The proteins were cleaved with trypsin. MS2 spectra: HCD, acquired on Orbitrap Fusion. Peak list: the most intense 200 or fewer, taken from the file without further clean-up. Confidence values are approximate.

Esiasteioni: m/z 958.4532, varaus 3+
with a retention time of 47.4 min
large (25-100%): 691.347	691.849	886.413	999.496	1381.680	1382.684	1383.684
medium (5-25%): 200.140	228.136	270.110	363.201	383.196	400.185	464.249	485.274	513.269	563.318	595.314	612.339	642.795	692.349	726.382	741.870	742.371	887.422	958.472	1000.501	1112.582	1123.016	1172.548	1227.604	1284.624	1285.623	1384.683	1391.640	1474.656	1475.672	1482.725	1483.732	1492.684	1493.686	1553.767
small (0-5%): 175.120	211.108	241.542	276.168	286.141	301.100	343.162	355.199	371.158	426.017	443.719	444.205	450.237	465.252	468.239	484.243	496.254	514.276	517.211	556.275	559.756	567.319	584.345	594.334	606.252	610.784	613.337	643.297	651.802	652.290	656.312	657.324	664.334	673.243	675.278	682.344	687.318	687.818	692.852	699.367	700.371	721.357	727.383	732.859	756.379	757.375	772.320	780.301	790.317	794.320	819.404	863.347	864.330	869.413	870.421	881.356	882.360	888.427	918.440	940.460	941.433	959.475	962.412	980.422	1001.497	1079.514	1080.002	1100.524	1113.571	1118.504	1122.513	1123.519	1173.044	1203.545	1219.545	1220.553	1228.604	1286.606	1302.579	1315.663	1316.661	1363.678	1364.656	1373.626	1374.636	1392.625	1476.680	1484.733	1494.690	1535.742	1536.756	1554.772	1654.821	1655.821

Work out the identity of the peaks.
- y1+, 175.120
- y2+, 276.168
- y3+, 363.201
- y4+, 464.249
- y5+, 563.318
- y6+, 726.382
- y7+, 886.413
- y8+, 999.496
- y9+, 1112.582
- y10+, 1227.604
- y11+, 1284.624
- y12+, 1381.680
- y12++, 691.347
- y13+, 1482.725
- y13++, 741.870
- y14+, 1553.767
- y15+, 1654.821
- b2+, 228.136
- b3+, 343.162
- b4+, 400.185
- b5+, 513.269
- b6+, 612.339
- b7+, 699.367
- b11+, 1118.504
- b12+, 1219.545
- b14+, 1391.640
- b15+, 1492.684
- y12-H2O+, 1363.678
- y12-NH3+, 1364.656
- y13-H2O++, 732.859
- y14-H2O+, 1535.742
- y15-NH3++, 819.404
- y21-H2O++, 1122.513
- y22-NH3++, 1172.548
- b2-NH3+, 211.108
- b6-H2O+, 594.334
- b6-NH3+, 595.314
- b7-NH3+, 682.344
- b9-H2O+, 869.413
- b10-H2O+, 940.460
- b10-NH3+, 941.433
- b13-H2O+, 1302.579
- b14-H2O+, 1373.626
- a2+, 200.140
- a5+, 485.274
- a6+, 584.345
- int(PGD), 270.110
- int(LDG), 286.141
- int(TPGD), 371.158
- int(PGDI), 383.196
- int(PGDIIC[Carbamidomethyl]), 656.312
- y4+ 13C, 465.252
- b5+ 13C, 514.276
- b6+ 13C, 613.337
- y12++ 13C, 691.849
- y12++ 13C2, 692.349
- y12++ 13C3, 692.852
- b7+ 13C, 700.371
- y6+ 13C, 727.383
- y13++ 13C, 742.371
- b9-H2O+ 13C, 870.421
- y7+ 13C, 887.422
- y7+ 13C2, 888.427
- y8+ 13C, 1000.501
- y8+ 13C2, 1001.497
- y21-H2O++ 13C, 1123.016
- y21-H2O++ 13C2, 1123.519
- y22-NH3++ 13C, 1173.044
- b12+ 13C, 1220.553
- y10+ 13C, 1228.604
- y11+ 13C, 1285.623
- b14-H2O+ 13C, 1374.636
- y12+ 13C, 1382.684
- y12+ 13C2, 1383.684
- y12+ 13C3, 1384.683
- y13+ 13C, 1483.732
- y13+ 13C2, 1484.733
- b15+ 13C, 1493.686
- b15+ 13C2, 1494.690
- y14-H2O+ 13C, 1536.756
- y14+ 13C, 1554.772
- y15+ 13C, 1655.821

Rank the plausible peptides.
NLDGLVSGMAC[Carbamidomethyl]TTATPGDIIC[Carbamidomethyl]YVTSTR
Confidence: confident, 99%

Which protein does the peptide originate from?
Outer membrane protein assembly factor BamB (FEAC_29150, A0A0D8FPZ5), residues 302 to 328.

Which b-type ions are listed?
b2, b3, b4, b5, b6, b7, b11, b12, b14 and b15.

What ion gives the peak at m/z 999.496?
Ion: y8+. m/z: 999.496. Corresponds to the last 8 residues (ICYVTSTR), charge 1+.